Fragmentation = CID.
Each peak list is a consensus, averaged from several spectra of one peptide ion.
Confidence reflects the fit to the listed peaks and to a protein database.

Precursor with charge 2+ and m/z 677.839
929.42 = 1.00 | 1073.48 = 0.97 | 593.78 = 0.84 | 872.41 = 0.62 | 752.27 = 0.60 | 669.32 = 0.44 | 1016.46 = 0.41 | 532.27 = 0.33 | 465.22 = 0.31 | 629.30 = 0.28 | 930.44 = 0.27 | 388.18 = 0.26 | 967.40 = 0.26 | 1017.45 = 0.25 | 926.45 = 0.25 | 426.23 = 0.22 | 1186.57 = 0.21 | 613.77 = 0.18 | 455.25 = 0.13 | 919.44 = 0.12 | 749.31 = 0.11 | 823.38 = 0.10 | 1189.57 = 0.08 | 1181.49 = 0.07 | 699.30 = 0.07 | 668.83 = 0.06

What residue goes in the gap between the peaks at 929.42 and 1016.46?
Subtraction gives 87.04, which matches the residue mass of serine (S) (87.03).

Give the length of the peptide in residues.
15 residues in total.

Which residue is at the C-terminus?
Arginine, R.

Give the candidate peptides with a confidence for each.
PALGSGPENGSGGVR
Reliability: 99%

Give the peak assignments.
532.27 is y6; 388.18 is y8++; 872.41 is y9; 929.42 is y10; 465.22 is y10++; 1016.46 is y11; 1073.48 is y12; 1186.57 is y13; 593.78 is y13++; 629.30 is y14++; 426.23 is b5; 823.38 is b9; 668.83 is parent-H2O++; 669.32 is parent-NH3++

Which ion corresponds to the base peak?
At m/z 929.42 the ion is y10, which denotes the last 10 residues (GPENGSGGVR), charge 1+.